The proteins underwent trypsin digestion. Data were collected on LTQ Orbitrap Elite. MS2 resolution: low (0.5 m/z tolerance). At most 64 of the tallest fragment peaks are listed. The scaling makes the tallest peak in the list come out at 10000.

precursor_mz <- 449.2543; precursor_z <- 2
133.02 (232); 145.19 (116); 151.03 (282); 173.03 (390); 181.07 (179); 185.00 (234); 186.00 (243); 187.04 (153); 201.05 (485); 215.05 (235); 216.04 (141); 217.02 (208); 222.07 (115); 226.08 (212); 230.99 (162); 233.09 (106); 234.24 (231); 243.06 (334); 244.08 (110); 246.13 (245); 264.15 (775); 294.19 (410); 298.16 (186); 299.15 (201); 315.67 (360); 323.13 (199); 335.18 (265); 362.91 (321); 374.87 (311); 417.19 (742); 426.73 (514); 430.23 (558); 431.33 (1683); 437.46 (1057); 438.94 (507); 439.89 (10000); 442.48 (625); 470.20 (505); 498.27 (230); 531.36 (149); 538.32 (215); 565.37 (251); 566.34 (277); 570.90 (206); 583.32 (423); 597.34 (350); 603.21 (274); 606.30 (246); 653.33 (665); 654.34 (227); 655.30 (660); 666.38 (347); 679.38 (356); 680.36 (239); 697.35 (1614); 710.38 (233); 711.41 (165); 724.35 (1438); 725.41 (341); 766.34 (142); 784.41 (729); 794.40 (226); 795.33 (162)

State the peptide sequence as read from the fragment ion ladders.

The precursor's neutral mass is 896.494 Da, given m/z 449.2543 and charge 2+.

y series | from C-terminus | start H2O + H+ (19.018):
y ion 151.03: +132.01 = a gap, left open
y ion 470.20: +319.17 = perhaps R + Y (order unknown)
y ion 583.32: +113.12 = L/I
y ion 697.35: +114.03 = N
y ion 784.41: +87.06 = S
Delta (MH+ - last y): 113.09 = L/I

These steps get as far as LSNL<gap 319.17><gap 132.01>, leaving the gaps open. L = Leu or Ile.

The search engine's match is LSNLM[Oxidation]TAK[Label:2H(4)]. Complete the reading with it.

319.17 Da is M[Oxidation]TA, whose residues add up to 319.120.
132.01 Da is K[Label:2H(4)], whose residues add up to 132.120.
Peptide mass: 896.494 Da (calculated).

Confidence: high, 99%
Annotation: y1 at 151.03, y4 at 470.20, y5 at 583.32, y6 at 697.35, y7 at 784.41, b2 at 201.05, y5-H2O at 565.37, y5-NH3 at 566.34, y6-H2O at 679.38, b3-NH3 at 298.16, a2 at 173.03, parent-H2O^2 at 439.89